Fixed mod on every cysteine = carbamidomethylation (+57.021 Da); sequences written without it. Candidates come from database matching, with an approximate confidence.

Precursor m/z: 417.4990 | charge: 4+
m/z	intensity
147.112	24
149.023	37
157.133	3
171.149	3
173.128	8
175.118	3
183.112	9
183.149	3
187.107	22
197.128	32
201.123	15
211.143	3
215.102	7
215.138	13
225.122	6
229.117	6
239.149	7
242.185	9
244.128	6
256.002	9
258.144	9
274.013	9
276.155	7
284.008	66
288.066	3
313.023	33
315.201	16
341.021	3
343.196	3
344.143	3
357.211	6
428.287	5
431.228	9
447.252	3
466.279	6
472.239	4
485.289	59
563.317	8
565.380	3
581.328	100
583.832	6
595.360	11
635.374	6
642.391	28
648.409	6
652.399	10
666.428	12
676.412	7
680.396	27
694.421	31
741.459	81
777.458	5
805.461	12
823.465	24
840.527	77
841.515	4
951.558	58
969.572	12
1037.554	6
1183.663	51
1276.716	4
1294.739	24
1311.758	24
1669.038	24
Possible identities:
1. ELLKDVEVVRPLEK: 0.99
Mods: none
Molecular formula: C75H131N19O23
Calculated mass: 1665.9665 Da
Intensity explained: 61%
Cleavages seen: 8 of 13
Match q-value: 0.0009
Taxon: Homo sapiens
Observed mass: 1665.967 Da
Order taken from the database: E1-L3, D5-V6, R10-L12
Assignments:
147.112,y_1 +K
276.155,y_2 +E
642.391,y_5 +RPL
741.459,y_6 +V
840.527,y_7 +V
969.572,y_8 +E
485.289,y_8++
1183.663,y_10 +DV
1311.758,y_11 +K
258.144,y_2-H2O
951.558,y_8-H2O
1294.739,y_11-NH3
225.122,b_2-H2O
581.328,b_5-H2O
680.396,b_6-H2O
215.138,a_2
183.149,internal PL-CO
187.107,internal DV-CO
201.123,internal VE-CO
211.143,internal PL
215.102,internal DV
229.117,internal VE
242.185,internal LK
244.128,internal KD
343.196,internal KDV
344.143,internal DVE
357.211,internal LKD
472.239,internal KDVE

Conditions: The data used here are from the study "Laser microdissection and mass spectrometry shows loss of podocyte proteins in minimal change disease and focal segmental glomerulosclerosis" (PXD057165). Sampled organism(s): Homo sapiens. Observational proteomic study comparing podocyte proteins in laser-microdissected glomeruli from kidney biopsies of adults with minimal change disease and primary focal segmental glomerulosclerosis against membranous nephropathy (proteinuric control) and time-zero kidney transplant biopsies (nonproteinuric control). Each case was processed and analysed separately by label-free LC-MS/MS. Conditions of this sample: material: kidney glomeruli (laser-microdissected, FFPE biopsy); clinical group: control (time zero kidney transplant). The peptides result from digestion with trypsin. Instrument of acquisition: Q Exactive.